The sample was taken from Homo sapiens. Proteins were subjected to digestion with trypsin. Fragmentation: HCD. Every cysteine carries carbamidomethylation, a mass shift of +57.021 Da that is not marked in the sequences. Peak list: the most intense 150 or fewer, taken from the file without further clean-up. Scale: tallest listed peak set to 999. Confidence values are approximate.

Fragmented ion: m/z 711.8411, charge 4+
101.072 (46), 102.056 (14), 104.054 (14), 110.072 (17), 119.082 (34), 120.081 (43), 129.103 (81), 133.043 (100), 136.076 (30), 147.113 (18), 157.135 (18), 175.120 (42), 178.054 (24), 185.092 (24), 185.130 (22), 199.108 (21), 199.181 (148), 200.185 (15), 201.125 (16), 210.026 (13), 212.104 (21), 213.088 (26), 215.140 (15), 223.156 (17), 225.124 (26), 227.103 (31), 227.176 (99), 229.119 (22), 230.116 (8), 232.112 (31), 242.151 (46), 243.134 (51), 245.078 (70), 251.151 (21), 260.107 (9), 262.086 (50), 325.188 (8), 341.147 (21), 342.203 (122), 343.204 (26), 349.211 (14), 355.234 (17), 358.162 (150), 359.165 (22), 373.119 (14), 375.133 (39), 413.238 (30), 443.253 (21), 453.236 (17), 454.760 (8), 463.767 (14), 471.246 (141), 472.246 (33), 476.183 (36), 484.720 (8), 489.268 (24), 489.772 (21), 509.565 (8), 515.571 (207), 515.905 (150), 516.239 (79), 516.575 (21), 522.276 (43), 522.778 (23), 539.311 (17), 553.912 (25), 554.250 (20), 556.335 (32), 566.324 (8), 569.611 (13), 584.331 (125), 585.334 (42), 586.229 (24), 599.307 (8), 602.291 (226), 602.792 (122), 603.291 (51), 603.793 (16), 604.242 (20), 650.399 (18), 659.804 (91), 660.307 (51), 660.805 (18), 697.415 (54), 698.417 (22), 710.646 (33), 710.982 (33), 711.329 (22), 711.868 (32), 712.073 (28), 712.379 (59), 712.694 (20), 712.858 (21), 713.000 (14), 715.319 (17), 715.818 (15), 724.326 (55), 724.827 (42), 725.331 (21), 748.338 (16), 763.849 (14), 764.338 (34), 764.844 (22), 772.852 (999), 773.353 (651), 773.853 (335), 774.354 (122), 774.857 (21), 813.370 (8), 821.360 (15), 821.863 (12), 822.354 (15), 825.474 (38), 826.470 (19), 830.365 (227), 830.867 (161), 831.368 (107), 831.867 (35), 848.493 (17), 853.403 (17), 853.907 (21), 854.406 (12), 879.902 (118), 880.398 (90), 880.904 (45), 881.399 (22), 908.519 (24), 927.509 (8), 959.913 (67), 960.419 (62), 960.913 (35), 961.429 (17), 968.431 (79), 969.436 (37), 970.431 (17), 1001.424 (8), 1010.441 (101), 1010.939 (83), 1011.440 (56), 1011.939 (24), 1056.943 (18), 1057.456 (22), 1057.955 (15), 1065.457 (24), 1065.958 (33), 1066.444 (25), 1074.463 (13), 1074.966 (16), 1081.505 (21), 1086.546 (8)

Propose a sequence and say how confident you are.
#1 ILDELLQTCVDPEDCPVCEVAGRR, probability 99%

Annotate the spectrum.
101.07 immonium Q, 102.06 immonium E, 133.04 immonium C(cam), 175.12 y1, 185.09 int DP-28, 199.11 int PE-28, 199.18 a2, 200.19 a2 isotope, 201.13 int LD-28, 212.10 int QT-18, 213.09 int DP, 215.14 int EL-28, 225.12 int EL-18, 227.10 int PE, 227.18 b2, 229.12 int LD, 230.12 int QT, 232.11 int CV-28, 242.15 int LQ, 243.13 int EL, 245.08 int DE, 260.11 int CV, 262.09 int TC, 342.20 b3, 343.20 b3 isotope, 355.23 int LLQ, 358.16 int LDE, 359.17 int LDE isotope, 373.12 int DCP, 375.13 int CVD, 443.25 a4, 453.24 b4-18, 471.25 b4, 472.25 b4 isotope, 476.18 int TCVD, 515.57 y13^3, 515.91 y13^3 isotope, 516.24 y13^3 2nd isotope, 516.58 y13^3 3rd isotope, 522.28 y9^2, 522.78 y9^2 isotope, 553.91 y14^3, 554.25 y14^3 isotope, 556.34 a5, 566.32 b5-18, 584.33 b5, 585.33 b5 isotope, 602.29 y10^2, 602.79 y10^2 isotope, 603.29 y10^2 2nd isotope, 603.79 y10^2 3rd isotope, 659.80 y11^2, 660.31 y11^2 isotope, 660.81 y11^2 2nd isotope, 697.42 b6, 698.42 b6 isotope, 715.32 y12-18^2, 715.82 y12-18^2 isotope, 724.33 y12^2, 724.83 y12^2 isotope, 725.33 y12^2 2nd isotope, 763.85 y13-18^2, 764.34 y13-17^2, 764.84 y13-17^2 isotope, 772.85 y13^2, 773.35 y13^2 isotope, 773.85 y13^2 2nd isotope, 774.35 y13^2 3rd isotope, 821.36 y14-18^2, 821.86 y14-18^2 isotope, 825.47 b7, 826.47 b7 isotope, 830.37 y14^2, 830.87 y14^2 isotope, 831.37 y14^2 2nd isotope, 831.87 y14^2 3rd isotope, 879.90 y15^2, 880.40 y15^2 isotope, 880.90 y15^2 2nd isotope, 881.40 y15^2 3rd isotope, 908.52 b8-18, 959.91 y16^2, 960.42 y16^2 isotope, 960.91 y16^2 2nd isotope, 1010.44 y17^2, 1010.94 y17^2 isotope, 1011.44 y17^2 2nd isotope, 1011.94 y17^2 3rd isotope, 1065.46 y18-18^2, 1065.96 y18-18^2 isotope, 1074.46 y18^2, 1074.97 y18^2 isotope, 1086.55 b9

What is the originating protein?
von Willebrand factor (VWF, P04275), residues 1182 to 1205.

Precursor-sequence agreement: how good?
Referenced to the computed m/z of 711.8386, the error is +3.5 ppm.

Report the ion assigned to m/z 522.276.
The ion at m/z 522.276 is y9^2, corresponding to the last 9 residues (PVCEVAGRR), charge 2+.

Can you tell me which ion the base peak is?
Peak m/z 772.852 -> y13^2: the last 13 residues (PEDCPVCEVAGRR), charge 2+.